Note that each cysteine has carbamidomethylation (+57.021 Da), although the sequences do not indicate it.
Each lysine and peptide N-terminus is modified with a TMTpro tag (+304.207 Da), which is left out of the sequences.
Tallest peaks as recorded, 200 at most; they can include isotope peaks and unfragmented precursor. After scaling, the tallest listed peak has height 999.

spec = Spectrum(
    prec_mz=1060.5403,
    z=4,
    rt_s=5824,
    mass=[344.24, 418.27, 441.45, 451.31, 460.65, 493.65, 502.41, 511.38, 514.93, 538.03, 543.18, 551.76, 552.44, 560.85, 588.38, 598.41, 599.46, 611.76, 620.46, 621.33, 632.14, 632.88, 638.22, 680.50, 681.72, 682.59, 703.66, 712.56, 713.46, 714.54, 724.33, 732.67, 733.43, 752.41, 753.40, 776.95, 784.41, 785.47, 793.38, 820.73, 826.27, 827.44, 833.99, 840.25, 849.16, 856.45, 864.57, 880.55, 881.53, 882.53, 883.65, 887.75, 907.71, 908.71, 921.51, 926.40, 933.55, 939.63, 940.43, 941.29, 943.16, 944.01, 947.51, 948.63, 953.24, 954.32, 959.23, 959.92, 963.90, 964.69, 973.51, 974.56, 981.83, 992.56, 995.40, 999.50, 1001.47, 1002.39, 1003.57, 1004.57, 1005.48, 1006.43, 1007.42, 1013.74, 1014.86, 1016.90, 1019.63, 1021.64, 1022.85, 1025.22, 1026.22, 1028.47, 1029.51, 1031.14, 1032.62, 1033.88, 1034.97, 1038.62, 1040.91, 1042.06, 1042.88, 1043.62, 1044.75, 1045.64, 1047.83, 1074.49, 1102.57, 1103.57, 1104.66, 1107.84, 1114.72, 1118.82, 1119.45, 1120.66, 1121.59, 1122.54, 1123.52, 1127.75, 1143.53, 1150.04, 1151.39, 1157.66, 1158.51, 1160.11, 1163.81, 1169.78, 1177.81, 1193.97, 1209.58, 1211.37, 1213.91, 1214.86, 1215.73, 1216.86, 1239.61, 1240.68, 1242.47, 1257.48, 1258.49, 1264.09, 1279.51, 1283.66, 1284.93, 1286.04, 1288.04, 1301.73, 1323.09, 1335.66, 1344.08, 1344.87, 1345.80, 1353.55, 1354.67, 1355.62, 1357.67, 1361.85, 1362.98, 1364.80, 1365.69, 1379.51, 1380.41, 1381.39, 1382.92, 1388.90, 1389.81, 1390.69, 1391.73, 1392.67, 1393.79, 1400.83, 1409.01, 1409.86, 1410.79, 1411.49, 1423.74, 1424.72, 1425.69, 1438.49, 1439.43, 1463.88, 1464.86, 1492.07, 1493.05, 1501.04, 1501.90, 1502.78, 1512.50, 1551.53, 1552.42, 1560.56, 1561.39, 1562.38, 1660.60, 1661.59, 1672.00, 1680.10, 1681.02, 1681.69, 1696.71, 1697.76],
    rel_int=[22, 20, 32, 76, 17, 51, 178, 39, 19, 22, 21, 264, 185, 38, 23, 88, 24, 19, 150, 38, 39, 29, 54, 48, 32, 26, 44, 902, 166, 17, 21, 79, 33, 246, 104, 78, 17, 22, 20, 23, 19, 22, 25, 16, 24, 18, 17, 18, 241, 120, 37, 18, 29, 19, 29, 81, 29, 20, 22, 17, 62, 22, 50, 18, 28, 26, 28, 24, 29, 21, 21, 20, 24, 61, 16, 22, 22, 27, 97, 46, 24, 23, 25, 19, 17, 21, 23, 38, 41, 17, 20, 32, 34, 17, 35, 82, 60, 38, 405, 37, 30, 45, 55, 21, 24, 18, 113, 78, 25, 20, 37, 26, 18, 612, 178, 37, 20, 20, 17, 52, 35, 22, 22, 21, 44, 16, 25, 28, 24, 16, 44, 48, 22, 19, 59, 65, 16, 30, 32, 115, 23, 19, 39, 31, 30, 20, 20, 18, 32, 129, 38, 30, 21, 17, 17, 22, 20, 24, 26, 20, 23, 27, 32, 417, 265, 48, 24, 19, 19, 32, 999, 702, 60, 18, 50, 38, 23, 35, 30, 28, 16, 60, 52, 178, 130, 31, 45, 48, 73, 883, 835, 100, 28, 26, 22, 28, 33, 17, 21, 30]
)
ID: IGYNPATVPFVPISGWHGDNM[Oxidation]LEPSPNM[Oxidation]PWFK (0.98)
Mods: oxidation on M21 and oxidation on M28
Elemental formula: C185[13C]14H290N42[15N]4O52S2
Calculated monoisotopic mass: 4238.1255 Da
Mass error: +1.6 ppm
Matched intensity: 44%
Organism: Homo sapiens
Neutral mass: 4238.132 Da
Residues the ladder does not order: I1-N4, P5-V8, P9-F10, P12-E23, P24-S25, P26-N27, P29-W30
Peak identities: 451.31 y1, 598.41 y2, 599.46 y2 isotope, 620.46 b3-H2O or y7^2, 712.56 y9^2, 752.41 b4, 753.40 b4 isotope, 881.53 y4, 882.53 y4 isotope, 926.40 y21^3, 1003.57 b7-H2O, 1028.47 y5, 1040.91 y24^3, 1102.57 b8-H2O, 1120.66 b8, 1121.59 b8 isotope, 1239.61 y7, 1364.80 b10, 1388.90 y21^2, 1409.01 b23^2, 1423.74 y9, 1424.72 y9 isotope, 1463.88 b11, 1464.86 b11 isotope, 1501.04 b25^2, 1560.56 y24^2

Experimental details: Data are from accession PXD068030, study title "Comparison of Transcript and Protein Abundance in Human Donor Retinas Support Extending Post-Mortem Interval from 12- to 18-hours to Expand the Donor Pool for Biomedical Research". Source species: Homo sapiens. Sample details: material: retina (macular punch inferior to fovea); mixed in multiplex: post-mortem interval 12 h and 18 h, 7 donors; fraction: high pH fraction 34% acetonitrile. The digest was prepared with trypsin. The spectra come from Orbitrap Eclipse, and fragmentation was by CID. Expect fragment mass errors of up to 0.5 m/z.